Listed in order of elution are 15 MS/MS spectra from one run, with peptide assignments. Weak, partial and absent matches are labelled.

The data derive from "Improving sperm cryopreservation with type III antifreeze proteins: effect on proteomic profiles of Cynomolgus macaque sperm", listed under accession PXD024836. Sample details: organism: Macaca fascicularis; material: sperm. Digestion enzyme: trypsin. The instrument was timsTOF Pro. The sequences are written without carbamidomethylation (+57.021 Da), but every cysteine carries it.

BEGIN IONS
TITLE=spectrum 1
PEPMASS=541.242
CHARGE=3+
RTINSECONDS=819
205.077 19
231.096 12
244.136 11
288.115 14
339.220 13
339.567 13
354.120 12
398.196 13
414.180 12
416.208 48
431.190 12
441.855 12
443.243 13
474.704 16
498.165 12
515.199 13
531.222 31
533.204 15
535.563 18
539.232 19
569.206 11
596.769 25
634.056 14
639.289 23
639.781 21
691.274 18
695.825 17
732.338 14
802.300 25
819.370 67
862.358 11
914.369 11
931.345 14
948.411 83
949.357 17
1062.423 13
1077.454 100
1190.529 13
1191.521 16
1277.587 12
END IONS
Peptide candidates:
1. CALSIEESCRPGDK, probability 99%
Chemical formula: C64H108N20O25S2
Backbone bonds with an ion: 8 of 13
Specificity: one end was not made by the enzyme
Identified fragments: 416.21 y4, 732.34 y6, 819.37 y7, 948.41 y8, 474.70 y8++, 1077.45 y9, 539.23 y9++, 1190.53 y10, 1277.59 y11, 639.29 y11++, 695.83 y12++, 398.20 y4-H2O, 414.18 b4-H2O, 535.56 precursor-NH3+++, 443.24 internal-LSIE, 533.20 internal-ESCR

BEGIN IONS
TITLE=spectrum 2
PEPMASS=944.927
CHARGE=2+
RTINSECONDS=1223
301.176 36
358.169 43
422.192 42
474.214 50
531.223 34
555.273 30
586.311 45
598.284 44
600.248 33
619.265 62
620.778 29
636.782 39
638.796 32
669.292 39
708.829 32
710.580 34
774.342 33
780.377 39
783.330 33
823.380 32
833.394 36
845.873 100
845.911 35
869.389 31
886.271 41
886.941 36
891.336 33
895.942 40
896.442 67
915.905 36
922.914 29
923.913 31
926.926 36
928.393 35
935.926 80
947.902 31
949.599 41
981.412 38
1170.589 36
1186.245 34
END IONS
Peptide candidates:
1. TPSTSPSLHDS[Phospho]SPPALSK, probability 15%
2. TPSTSPSLHDSS[Phospho]PPALSK, probability 15%
3. TPSTSPS[Phospho]LHDSSPPALSK, probability 10%
Identified fragments (first sequence): 981.41 y9, 845.87 y16++, 474.21 b5, 638.80 b13-H3PO4++, 895.94 precursor-H3PO4++, 935.93 precursor-H2O++, 896.44 precursor-H3PO4++ 13C

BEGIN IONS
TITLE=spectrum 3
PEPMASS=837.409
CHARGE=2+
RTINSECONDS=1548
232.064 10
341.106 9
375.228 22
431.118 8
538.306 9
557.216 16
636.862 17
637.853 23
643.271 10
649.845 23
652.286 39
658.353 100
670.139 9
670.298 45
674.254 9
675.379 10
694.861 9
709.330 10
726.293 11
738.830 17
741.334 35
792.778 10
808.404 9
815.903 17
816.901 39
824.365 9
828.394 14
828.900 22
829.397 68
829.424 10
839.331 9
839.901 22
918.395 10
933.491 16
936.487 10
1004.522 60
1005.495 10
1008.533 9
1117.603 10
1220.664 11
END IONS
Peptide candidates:
1. GGEDPTIACQK[Carbamyl]VISR, probability 40%
Identified fragments: 375.23 y3, 933.49 y7, 1004.52 y8, 1117.60 y9, 658.35 y11++, 557.22 b6, 670.30 b7, 741.33 b8, 649.85 y11-NH3++, 341.11 b4-H2O, 652.29 b7-H2O, 828.90 precursor-NH3++

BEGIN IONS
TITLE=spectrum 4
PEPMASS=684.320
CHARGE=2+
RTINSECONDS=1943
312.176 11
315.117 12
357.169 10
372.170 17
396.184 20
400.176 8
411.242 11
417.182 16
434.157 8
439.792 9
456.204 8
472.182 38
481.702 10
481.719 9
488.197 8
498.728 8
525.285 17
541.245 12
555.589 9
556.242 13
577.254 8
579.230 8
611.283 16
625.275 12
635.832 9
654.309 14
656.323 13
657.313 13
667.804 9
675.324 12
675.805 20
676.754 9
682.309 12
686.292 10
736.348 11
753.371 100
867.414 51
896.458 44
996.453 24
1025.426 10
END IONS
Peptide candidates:
1. EELENPMNVHR, probability 99%
Chemical formula: C56H90N18O20S
Backbone bonds with an ion: 7 of 10
Specificity: one end was not made by the enzyme
Identified fragments: 312.18 y2, 411.24 y3, 525.29 y4, 656.32 y5, 753.37 y6, 867.41 y7, 996.45 y8, 498.73 y8++, 372.17 b3, 736.35 y6-NH3, 611.28 y10-NH3++, 675.32 precursor-H2O++, 675.81 precursor-NH3++, 472.18 internal-ENPM

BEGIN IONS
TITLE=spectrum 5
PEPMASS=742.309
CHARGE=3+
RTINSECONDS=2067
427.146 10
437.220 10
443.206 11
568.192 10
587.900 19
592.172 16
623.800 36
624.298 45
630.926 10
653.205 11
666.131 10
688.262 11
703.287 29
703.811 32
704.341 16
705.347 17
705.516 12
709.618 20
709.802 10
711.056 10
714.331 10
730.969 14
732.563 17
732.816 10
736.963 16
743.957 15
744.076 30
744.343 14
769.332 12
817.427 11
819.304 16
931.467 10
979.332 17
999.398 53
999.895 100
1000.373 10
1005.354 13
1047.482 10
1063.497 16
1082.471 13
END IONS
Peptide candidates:
1. VQGCENMCPSMNLFSHGTR, probability 90%
Chemical formula: C89H141N29O30S4
Backbone bonds with an ion: 7 of 18
Specificity: one end was not made by the enzyme
Identified fragments: 704.34 y6, 817.43 y7, 931.47 y8, 623.80 y11++, 703.81 y12++, 769.33 y13++, 999.40 y17++, 688.26 b6, 819.30 b7, 979.33 b8, 624.30 y11++ 13C, 999.90 y17++ 13C

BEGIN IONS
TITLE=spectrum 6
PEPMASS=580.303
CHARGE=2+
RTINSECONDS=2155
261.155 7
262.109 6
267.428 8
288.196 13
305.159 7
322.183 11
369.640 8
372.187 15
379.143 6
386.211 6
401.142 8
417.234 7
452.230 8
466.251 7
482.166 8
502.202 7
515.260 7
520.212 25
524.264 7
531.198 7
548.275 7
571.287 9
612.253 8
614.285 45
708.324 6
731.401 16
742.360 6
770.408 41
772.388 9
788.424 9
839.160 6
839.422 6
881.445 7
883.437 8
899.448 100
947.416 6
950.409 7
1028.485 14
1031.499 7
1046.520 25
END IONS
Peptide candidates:
1. IFE[Dehydrated]GTNDILR, probability 30%
Identified fragments: 288.20 y2, 731.40 y6, 788.42 y7, 899.45 y8, 1046.52 y9, 261.16 b2, 372.19 b3, 770.41 y7-H2O, 881.45 y8-H2O, 515.26 y9-NH3++, 571.29 precursor-H2O++

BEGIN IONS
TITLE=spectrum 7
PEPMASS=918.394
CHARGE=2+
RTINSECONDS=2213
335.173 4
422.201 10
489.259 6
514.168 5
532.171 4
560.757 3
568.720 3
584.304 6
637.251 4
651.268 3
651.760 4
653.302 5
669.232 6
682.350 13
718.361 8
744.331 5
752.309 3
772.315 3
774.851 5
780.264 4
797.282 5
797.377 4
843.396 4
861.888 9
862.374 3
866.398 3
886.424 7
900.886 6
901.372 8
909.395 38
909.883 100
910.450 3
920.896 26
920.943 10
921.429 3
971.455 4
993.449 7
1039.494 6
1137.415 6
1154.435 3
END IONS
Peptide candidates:
1. QCQDHQELDFISGMK, probability 99%
Chemical formula: C76H118N22O27S2
Backbone bonds with an ion: 8 of 14
Specificity: one end was not made by the enzyme
Identified fragments: 335.17 y3, 422.20 y4, 682.35 y6, 797.38 y7, 910.45 y8, 1039.49 y9, 532.17 b4, 669.23 b5, 797.28 b6, 1154.44 b9, 514.17 b4-H2O, 780.26 b6-NH3, 1137.42 b9-NH3, 568.72 b9-H2O++, 909.40 precursor-H2O++, 909.88 precursor-NH3++

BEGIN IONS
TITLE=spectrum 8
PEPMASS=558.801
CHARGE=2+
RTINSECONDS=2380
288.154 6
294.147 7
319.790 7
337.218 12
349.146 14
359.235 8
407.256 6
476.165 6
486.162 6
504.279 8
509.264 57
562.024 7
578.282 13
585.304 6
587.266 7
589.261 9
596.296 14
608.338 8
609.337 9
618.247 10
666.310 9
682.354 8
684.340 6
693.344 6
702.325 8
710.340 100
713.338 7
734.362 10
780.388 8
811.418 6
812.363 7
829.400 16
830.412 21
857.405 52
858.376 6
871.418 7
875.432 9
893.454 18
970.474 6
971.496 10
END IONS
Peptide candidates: no confident match

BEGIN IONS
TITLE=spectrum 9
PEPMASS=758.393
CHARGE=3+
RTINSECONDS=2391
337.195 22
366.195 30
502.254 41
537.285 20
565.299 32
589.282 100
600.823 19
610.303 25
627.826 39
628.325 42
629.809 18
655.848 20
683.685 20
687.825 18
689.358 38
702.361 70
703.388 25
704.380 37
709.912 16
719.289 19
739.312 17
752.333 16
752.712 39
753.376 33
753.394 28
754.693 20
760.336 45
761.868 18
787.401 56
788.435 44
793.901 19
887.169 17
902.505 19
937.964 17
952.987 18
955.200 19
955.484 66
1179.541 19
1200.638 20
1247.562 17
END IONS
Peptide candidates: no confident match

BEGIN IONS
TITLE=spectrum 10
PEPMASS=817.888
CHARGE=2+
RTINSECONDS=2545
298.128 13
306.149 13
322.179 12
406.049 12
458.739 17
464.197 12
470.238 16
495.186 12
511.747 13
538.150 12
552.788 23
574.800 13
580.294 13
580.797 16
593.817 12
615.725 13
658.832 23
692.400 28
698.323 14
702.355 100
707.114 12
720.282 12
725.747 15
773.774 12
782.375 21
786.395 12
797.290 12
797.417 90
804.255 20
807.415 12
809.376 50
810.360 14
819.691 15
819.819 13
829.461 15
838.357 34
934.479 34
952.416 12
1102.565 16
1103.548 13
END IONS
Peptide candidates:
1. ACPFGPAHPNAPATAR, probability 90%
Chemical formula: C71H107N23O20S
Backbone bonds with an ion: 6 of 15
Specificity: one end was not made by the enzyme
Identified fragments: 797.42 y8, 934.48 y9, 1102.57 y11, 580.29 y12++, 702.36 y14++, 782.38 y15++, 838.36 b8, 458.74 y9-H2O++, 810.36 a8, 809.38 precursor-NH3++, 470.24 internal-PFGPA, 580.80 y12++ 13C

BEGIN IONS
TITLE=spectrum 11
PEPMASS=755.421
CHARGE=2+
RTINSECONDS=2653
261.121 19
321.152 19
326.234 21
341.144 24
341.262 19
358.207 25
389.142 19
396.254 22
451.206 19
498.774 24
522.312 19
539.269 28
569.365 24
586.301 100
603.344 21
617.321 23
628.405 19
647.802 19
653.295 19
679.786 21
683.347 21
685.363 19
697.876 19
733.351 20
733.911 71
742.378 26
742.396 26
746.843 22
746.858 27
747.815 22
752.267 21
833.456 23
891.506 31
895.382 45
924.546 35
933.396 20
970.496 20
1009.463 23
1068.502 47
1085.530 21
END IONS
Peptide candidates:
1. VLLVDGK[Carbamyl]GVPMPNK, probability 40%
Identified fragments: 358.21 y3, 586.30 y5, 685.36 y6, 742.40 y7, 970.50 y9, 1085.53 y10, 924.55 b9, 1068.50 y10-NH3

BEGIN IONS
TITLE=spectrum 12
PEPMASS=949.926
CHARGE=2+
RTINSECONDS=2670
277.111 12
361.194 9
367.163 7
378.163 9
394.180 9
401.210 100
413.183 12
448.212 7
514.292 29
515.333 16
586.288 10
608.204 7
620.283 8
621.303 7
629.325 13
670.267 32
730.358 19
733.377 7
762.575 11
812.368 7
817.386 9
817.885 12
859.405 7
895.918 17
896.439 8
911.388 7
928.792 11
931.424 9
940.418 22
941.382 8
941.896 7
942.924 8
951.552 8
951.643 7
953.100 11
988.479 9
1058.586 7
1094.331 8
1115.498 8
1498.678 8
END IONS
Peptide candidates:
1. YTFEEIQQ[Deamidated]ETDIPER, probability 45%
2. YTFEEIQ[Deamidated]QETDIPER, probability 30%
3. YTFEEIQQETDIPER isolated at M+1, probability 15%
Identified fragments (first sequence): 401.21 y3, 514.29 y4, 629.33 y5, 730.36 y6, 859.41 y7, 817.89 y13++, 670.27 b5, 1498.68 b12, 394.18 b3-H2O, 378.16 internal-TFE

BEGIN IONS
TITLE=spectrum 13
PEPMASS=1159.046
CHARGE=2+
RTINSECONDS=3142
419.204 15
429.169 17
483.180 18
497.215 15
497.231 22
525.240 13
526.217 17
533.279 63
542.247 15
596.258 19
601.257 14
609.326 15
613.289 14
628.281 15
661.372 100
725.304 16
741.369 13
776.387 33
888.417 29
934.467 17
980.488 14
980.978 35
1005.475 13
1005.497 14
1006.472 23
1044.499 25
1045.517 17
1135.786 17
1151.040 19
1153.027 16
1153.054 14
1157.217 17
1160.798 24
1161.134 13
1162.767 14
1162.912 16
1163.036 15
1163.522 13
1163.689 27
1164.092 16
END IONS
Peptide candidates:
1. NDGAALAELEEQAASADKPNFR, probability 90%
Chemical formula: C97H153N29O37
Backbone bonds with an ion: 10 of 21
Specificity: one end was not made by the enzyme
Identified fragments: 533.28 y4, 661.37 y5, 776.39 y6, 934.47 y8, 1005.50 y9, 888.42 y16++, 980.49 y18++, 1044.50 y20++, 429.17 b5, 542.25 b6, 613.29 b7, 419.20 y3-NH3, 596.26 b7-NH3, 725.30 b8-NH3

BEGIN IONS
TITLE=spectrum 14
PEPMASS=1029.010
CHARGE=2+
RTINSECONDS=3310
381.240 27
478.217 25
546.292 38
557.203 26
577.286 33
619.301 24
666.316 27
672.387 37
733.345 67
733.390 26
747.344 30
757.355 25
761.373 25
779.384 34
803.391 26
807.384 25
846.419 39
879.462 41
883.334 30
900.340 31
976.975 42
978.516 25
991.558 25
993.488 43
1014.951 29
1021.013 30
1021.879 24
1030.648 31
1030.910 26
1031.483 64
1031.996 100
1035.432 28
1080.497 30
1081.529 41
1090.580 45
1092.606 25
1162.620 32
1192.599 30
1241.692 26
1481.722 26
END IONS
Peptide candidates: unidentified

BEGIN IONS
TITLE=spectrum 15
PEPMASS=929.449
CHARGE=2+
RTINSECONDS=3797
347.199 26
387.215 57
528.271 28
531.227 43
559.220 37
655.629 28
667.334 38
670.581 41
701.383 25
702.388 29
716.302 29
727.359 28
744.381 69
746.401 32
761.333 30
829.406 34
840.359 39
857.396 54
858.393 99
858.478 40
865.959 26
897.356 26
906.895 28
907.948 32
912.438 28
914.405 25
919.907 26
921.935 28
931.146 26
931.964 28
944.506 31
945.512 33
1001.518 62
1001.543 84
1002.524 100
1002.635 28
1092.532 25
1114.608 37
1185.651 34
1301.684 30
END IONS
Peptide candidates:
1. WDAWNALGSLPK[Carbamyl]ETAR, probability 40%
Identified fragments: 347.20 y3, 744.38 y6, 944.51 y8, 1001.54 y9, 1114.61 y10, 1185.65 y11, 559.22 b4, 857.40 b7, 914.41 b8, 727.36 y6-NH3, 840.36 b7-NH3, 531.23 a4, 945.51 y8 13C